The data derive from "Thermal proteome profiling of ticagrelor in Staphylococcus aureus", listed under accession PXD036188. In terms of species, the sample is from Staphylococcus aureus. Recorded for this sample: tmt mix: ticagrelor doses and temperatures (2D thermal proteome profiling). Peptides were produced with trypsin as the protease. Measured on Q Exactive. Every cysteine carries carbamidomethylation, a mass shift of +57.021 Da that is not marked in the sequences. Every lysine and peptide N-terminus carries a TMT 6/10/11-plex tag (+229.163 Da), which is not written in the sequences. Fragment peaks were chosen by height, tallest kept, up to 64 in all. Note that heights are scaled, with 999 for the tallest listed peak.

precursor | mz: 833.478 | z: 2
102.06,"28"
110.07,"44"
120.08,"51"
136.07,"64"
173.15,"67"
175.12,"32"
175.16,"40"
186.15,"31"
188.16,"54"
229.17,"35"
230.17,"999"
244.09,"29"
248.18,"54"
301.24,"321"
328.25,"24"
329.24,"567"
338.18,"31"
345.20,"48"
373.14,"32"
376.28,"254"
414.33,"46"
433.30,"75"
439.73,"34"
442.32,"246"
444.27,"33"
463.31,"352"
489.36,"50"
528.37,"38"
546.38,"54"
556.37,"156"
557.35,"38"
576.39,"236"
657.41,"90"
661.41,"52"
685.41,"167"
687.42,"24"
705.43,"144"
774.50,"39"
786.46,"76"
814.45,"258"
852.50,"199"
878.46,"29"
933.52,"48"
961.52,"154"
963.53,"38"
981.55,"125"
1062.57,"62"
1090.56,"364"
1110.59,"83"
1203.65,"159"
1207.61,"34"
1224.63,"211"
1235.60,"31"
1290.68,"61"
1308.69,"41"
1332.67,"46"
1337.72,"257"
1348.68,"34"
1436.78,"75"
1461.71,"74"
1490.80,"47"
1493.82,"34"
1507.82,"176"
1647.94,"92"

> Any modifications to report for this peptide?
No, none to report.

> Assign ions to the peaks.
y1 +K at 376.28, y2 +S at 463.31, y3 +I at 576.39, y4 +E at 705.43, y5 +F at 852.50, y6 +E at 981.55, y7 +E at 1110.59, y8 +N at 1224.63, y9 +I at 1337.72, b1 +V at 329.24, b2 +I at 442.32, b3 +N at 556.37, b4 +E at 685.41, b5 +E at 814.45, b6 +F at 961.52, b7 +E at 1090.56, b8 +I at 1203.65, b9 +S at 1290.68, y4-H2O at 687.42, y6-H2O at 963.53, y8-NH3 at 1207.61, a1 at 301.24, a2 at 414.33, a3 at 528.37, a4 at 657.41, a5 at 786.46, a6 at 933.52, a7 at 1062.57, internal-NE at 244.09, internal-NEE at 373.14, Imm-E at 102.06, Imm-F at 120.08, tag ion at 230.17

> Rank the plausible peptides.
VINEEFEISK
Confidence: confident

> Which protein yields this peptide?
Probable malate:quinone oxidoreductase 2 (mqo2, P65424), residues 82 to 91.

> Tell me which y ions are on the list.
y1, y2, y3, y4, y5, y6, y7, y8 and y9.

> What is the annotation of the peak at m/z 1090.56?
The m/z 1090.56 peak is b7, meaning the first 7 residues (VINEEFE), charge 1+.

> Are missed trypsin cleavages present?
The peptide contains none.